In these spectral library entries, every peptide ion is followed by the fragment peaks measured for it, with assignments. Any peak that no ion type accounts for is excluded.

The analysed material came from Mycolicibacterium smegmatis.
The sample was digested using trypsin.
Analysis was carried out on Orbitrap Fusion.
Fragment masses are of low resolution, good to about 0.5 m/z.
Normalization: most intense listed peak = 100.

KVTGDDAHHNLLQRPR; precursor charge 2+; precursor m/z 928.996
920.3   100 = precursor-H2O^2
621.5   96 = y(10)^2
679.0   63 = y(11)^2
272.2   20 = y(2)
1241.8   14 = y(10)
616.3   13 = b(6)
824.5   13 = b(8)
1016.5   12 = y(8)-NH3
175.1   10 = y(1)
815.4   8 = y(14)^2
807.4   7 = b(8)-NH3
1033.6   7 = y(8)
961.6   6 = b(9)
687.4   6 = b(7)
617.3   5 = b(6) iso1
1242.9   5 = y(10) iso1
428.4   4 = y(3)
556.4   4 = y(4)
411.3   4 = y(3)-NH3
501.3   4 = b(5)
1034.7   4 = y(8) iso1
1224.8   4 = y(10)-NH3
598.2   3 = b(6)-H2O
1188.6   3 = b(11)
1153.8   3 = y(9)-NH3
1017.6   3 = y(8)-NH3 iso1
1058.6   3 = b(10)-NH3
228.2   3 = b(2)
157.2   2 = y(1)-H2O
Estimated probability: 99%

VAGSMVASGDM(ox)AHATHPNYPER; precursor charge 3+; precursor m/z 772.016
885.7   100 = y(16)^2
775.4   94 = y(6)
850.1   47 = y(15)^2
171.1   42 = b(2)
143.2   39 = a(2)
401.2   36 = y(3)
935.2   33 = y(17)^2
776.5   26 = y(6) iso1
175.2   26 = y(1)
912.6   26 = y(7)
446.2   24 = b(5)
1000.7   24 = y(18)^2
720.6   24 = y(12)^2
1013.5   22 = y(8)
1084.5   22 = y(9)
1072.6   20 = y(20)^2
1085.6   18 = y(9) iso1
297.1   17 = b(4)-H2O
418.3   16 = a(5)
428.3   16 = b(5)-H2O
1221.6   15 = y(10)
228.1   13 = b(3)
646.8   13 = y(11)^2
611.4   13 = y(10)^2
315.1   11 = b(4)
564.4   10 = y(4)
995.5   9 = y(8)-H2O
Estimated probability: 99%

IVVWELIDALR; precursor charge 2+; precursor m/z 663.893
1015.6   100 = y(8)
213.2   93 = b(2)
185.2   82 = a(2)
700.5   61 = y(6)
829.5   57 = y(7)
1016.6   55 = y(8) iso1
1114.6   54 = y(9)
359.3   35 = y(3)
1115.7   35 = y(9) iso1
587.3   34 = y(5)
175.1   31 = y(1)
830.5   28 = y(7) iso1
159.1   21 = W immonium
312.2   18 = b(3)
474.4   17 = y(4)
701.4   17 = y(6) iso1
288.2   10 = y(2)
811.5   9 = y(7)-H2O
271.2   8 = y(2)-NH3
627.3   7 = b(5)
588.2   6 = y(5) iso1
Estimated probability: 99%